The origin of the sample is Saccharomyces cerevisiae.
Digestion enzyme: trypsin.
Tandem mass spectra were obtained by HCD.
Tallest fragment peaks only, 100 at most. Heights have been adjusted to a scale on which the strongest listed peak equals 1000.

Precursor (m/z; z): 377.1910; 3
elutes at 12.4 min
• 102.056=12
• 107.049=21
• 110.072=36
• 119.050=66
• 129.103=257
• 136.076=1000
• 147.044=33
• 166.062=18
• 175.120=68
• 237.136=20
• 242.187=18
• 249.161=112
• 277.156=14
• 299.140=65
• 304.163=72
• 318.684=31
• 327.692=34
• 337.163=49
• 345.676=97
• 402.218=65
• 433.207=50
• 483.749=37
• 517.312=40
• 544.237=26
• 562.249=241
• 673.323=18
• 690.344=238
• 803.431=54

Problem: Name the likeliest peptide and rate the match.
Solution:
1. YYLKEEER | near certain, 99%

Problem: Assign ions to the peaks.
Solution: 136.076 -> imm Y, 562.249 -> y4, 690.344 -> y5, 249.161 -> internal YL-28, 345.676 -> y5^2, 304.163 -> y2, 175.120 -> y1, 299.140 -> a2, 402.218 -> y6^2, 803.431 -> y6, 433.207 -> y3, 337.163 -> y5-17^2, 483.749 -> y7^2, 544.237 -> y4-18, 673.323 -> y5-17, 242.187 -> internal LK, 277.156 -> internal YL, 102.056 -> imm E